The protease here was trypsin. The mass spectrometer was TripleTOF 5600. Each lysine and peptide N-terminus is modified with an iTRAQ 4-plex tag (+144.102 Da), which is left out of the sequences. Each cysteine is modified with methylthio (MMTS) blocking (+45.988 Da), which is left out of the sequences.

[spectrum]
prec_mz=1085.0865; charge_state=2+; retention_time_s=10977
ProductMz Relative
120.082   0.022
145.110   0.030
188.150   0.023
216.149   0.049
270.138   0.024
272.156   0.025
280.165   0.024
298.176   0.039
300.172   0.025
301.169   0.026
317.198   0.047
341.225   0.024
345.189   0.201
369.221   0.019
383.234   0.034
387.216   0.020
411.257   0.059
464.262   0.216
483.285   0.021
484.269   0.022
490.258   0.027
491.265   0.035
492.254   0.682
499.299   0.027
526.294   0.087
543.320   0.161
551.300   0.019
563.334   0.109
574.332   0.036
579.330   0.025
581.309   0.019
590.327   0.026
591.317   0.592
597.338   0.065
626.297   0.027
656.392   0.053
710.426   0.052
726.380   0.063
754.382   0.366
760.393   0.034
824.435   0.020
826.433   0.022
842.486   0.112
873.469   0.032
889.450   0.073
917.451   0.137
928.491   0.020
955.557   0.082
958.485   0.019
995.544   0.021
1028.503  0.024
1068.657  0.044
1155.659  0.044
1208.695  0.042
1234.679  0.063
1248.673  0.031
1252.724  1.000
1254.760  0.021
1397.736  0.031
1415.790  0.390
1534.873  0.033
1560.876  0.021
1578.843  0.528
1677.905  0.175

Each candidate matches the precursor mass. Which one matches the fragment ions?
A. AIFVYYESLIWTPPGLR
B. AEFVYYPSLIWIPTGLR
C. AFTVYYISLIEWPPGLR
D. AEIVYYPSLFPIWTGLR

B fits best. Counting the matched b and y ions gives 1 for A, 14 for B, 6 for C and 3 for D.

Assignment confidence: 99%
Assignments: 1252.724 (y11); 492.254 (b3); 591.317 (b4); 1578.843 (y13); 1415.790 (y12); 754.382 (b5); 464.262 (a3); 345.189 (b2); 1677.905 (y14); 543.320 (y5); 917.451 (b6); 842.486 (y7); 526.294 (y5-NH3); 955.557 (y8); 889.450 (a6); 597.338 (int(PSLIW)); 411.257 (int(PSLI)); 656.392 (y6); 216.149 (b1); 317.198 (a2); 1155.659 (y10); 1068.657 (y9); 298.176 (int(PSL)); 272.156 (int(TGL)); 280.165 (int(PSL-H2O)); 188.150 (a1); 120.082 (imm(F)); 1560.876 (y13-H2O)